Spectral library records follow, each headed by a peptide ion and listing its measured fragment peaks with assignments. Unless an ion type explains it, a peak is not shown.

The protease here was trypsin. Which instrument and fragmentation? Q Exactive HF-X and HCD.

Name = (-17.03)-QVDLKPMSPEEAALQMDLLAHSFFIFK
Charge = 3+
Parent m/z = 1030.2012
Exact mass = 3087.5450
| m/z | Relative | assignment |
| ----- | ----- | ----- |
| 110.073 | 5 | imm H |
| 120.082 | 11 | imm F |
| 129.104 | 100 | y1-H2O |
| 130.088 | 6 | y1-NH3 |
| 147.115 | 12 | y1 |
| 199.183 | 6 | int(LL-CO) |
| 227.179 | 5 | int(LL) |
| 242.152 | 5 | int(LQ) |
| 242.189 | 7 | int(LK) |
| 294.185 | 24 | y2 |
| 326.138 | 10 | b3 |
| 356.150 | 8 | int(PEE) |
| 375.138 | 6 | int(QMD) |
| 407.269 | 6 | y3 |
| 411.230 | 17 | a4 |
| 439.223 | 15 | b4 |
| 444.232 | 5 | int(KPMS) |
| 549.308 | 7 | b5-H2O |
| 554.339 | 6 | y4 |
| 567.324 | 7 | b5 |
| 611.862 | 5 | y10^2 |
| 619.296 | 9 | b11^2 |
| 654.817 | 8 | b12^2 |
| 671.281 | 5 | int(PMSPEE) |
| 690.339 | 8 | b13^2 |
| 788.446 | 12 | y6 |
| 795.417 | 7 | b7 |
| 864.428 | 5 | b8-H2O |
| 882.455 | 9 | b8 |
| 925.501 | 17 | y7 |
| 996.542 | 25 | y8 |
| 1104.080 | 11 | y19^2 |
| 1109.626 | 15 | y9 |
| 1147.589 | 6 | y20^2 |
| 1222.719 | 6 | y10 |
| 1237.589 | 5 | b11 |
| 1261.634 | 41 | y22^2 |
| 1308.616 | 5 | b12 |
| 1337.739 | 9 | y11 |
| 1379.665 | 8 | b13 |
| 1468.792 | 13 | y12 |
| 1492.746 | 5 | b14 |
| 1596.834 | 8 | y13 |
//
Chance of being right: 99%

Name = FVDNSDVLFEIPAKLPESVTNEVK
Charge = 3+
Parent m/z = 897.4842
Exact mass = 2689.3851
| m/z | Relative | assignment |
| ----- | ----- | ----- |
| 120.082 | 73 | imm F |
| 129.104 | 10 | y1-H2O |
| 130.088 | 3 | y1-NH3 |
| 147.115 | 6 | y1 |
| 200.142 | 10 | int(AK) |
| 219.152 | 100 | a2 |
| 230.081 | 3 | int(DN) |
| 246.184 | 6 | y2 |
| 247.147 | 30 | b2 |
| 277.122 | 4 | int(FE) |
| 297.196 | 13 | int(PAK) |
| 317.114 | 5 | int(DNS) |
| 362.175 | 13 | b3 |
| 390.207 | 8 | int(LFE) |
| 410.284 | 10 | int(IPAK) |
| 432.141 | 5 | int(DNSD) |
| 489.273 | 4 | y4 |
| 501.764 | 4 | y9^2 |
| 563.256 | 3 | b5 |
| 590.324 | 5 | y5 |
| 622.353 | 4 | y11^2 |
| 661.255 | 4 | b6-NH3 |
| 678.283 | 4 | b6 |
| 706.403 | 23 | y13^2 |
| 760.329 | 4 | b7-NH3 |
| 762.951 | 8 | y14^2 |
| 776.422 | 4 | y7 |
| 827.462 | 4 | y15^2 |
| 901.001 | 10 | y16^2 |
| 901.502 | 14 | y16^2 13C |
| 957.547 | 13 | y17^2 |
| 1002.522 | 35 | y9 |
| 1007.085 | 5 | y18^2 |
| 1064.605 | 8 | y19^2 |
| 1108.111 | 9 | y20^2 |
| 1115.606 | 9 | y10 |
| 1165.143 | 8 | y21^2 |
| 1214.631 | 10 | b22-NH3^2 |
| 1222.654 | 38 | y22^2 |
| 1272.675 | 3 | b23^2 |
| 1411.793 | 32 | y13 |
//
Chance of being right: 99%